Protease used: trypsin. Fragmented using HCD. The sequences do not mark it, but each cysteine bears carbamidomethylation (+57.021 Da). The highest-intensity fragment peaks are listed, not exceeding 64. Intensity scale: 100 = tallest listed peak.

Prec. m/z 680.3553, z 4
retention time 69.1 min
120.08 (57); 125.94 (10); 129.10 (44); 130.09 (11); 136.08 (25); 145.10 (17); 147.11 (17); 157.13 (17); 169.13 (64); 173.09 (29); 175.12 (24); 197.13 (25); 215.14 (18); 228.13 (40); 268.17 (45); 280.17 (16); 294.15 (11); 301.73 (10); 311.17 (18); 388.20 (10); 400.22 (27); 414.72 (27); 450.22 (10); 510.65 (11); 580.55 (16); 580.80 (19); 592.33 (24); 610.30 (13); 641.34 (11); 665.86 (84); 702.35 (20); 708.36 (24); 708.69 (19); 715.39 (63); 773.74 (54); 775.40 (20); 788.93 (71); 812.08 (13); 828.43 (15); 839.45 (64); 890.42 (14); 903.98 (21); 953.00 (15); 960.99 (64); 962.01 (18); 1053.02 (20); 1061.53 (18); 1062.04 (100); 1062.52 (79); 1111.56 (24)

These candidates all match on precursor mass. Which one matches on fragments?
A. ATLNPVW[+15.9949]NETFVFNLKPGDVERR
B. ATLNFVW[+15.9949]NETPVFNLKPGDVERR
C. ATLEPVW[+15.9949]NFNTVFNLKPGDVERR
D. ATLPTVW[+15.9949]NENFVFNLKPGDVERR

A, sequence ATLNPVW[+15.9949]NETFVFNLKPGDVERR. b and y ions matched to peaks: 17 for A, 10 for B, 8 for C and 9 for D.

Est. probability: 90%
Labelled peaks:
ion	m/z
y1 +R	175.12
y4++ +VER	280.17
y7 +PGD	828.43
y7++	414.72
y10++ +NLK	592.33
y11++ +F	665.86
y12++ +V	715.39
y13++ +F	788.93
y14++ +T	839.45
y15++ +E	903.98
y16++ +N	960.99
y17++ +W[+15.9949]	1062.04
y17+++	708.36
y18++ +V	1111.56
y19+++ +P	773.74
b2 +AT	173.09
b4 +LN	400.22
y17-H2O++	1053.02
b3-H2O	268.17
a2	145.10
PV-CO internal	169.13
PV internal	197.13
TL internal	215.14
LN internal	228.13
NPV internal	311.17
imm F	120.08